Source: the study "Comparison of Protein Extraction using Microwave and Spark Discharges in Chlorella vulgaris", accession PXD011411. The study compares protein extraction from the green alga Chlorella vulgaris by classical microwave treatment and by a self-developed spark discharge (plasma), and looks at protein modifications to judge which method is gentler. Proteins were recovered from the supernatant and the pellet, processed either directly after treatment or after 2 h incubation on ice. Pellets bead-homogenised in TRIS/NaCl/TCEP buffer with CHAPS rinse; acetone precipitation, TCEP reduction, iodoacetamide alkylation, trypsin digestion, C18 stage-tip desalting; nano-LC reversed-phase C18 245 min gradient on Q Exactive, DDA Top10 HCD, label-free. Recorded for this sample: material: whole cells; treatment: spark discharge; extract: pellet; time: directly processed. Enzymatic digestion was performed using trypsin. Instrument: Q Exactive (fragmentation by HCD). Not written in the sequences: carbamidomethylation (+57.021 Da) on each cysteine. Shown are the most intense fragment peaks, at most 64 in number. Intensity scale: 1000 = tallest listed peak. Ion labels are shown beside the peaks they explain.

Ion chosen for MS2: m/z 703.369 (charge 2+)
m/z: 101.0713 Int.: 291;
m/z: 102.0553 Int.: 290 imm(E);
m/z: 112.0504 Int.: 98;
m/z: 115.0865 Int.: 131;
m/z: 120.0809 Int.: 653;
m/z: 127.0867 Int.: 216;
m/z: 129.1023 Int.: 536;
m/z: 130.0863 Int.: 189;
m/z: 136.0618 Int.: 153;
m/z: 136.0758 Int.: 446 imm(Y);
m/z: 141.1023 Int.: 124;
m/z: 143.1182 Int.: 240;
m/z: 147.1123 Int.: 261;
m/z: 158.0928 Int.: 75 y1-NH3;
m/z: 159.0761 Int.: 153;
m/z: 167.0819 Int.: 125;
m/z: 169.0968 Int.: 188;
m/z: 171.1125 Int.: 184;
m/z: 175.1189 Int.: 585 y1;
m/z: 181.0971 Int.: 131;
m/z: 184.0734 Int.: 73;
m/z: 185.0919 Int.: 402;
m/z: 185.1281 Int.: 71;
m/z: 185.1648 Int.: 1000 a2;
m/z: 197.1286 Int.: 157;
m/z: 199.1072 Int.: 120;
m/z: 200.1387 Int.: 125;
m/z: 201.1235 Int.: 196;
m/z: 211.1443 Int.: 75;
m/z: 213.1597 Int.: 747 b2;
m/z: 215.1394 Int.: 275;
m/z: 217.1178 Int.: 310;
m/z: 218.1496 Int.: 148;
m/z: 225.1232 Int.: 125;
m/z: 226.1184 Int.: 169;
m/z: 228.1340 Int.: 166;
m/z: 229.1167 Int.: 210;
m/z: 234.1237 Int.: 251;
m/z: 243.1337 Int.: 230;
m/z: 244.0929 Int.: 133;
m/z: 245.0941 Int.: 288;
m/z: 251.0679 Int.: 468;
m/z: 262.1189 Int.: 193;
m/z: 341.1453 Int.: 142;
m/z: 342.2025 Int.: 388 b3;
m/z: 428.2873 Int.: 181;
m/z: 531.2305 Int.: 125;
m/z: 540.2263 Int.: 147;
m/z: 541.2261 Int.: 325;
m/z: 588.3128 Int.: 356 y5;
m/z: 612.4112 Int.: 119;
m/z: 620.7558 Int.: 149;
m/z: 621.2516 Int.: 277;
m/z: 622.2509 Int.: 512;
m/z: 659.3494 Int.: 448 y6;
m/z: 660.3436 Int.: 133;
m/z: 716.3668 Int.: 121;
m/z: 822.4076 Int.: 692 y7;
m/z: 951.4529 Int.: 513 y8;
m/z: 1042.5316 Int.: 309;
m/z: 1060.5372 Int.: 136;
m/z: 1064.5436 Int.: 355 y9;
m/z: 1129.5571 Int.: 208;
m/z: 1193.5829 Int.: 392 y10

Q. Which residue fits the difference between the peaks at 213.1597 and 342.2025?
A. The gap is 129.0428, which matches glutamate (E), residue mass 129.0426.

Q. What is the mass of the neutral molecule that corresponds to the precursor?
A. Mass (neutral) 1404.723 Da, computed as (m/z − 1.00728) × 2.

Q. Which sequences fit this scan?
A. LVELEYAAINDR
Probability: 99%

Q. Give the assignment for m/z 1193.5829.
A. m/z 1193.5829 represents y10, namely the last 10 residues (ELEYAAINDR), charge 1+.

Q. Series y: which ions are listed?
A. y1, y5, y6, y7, y8, y9 and y10.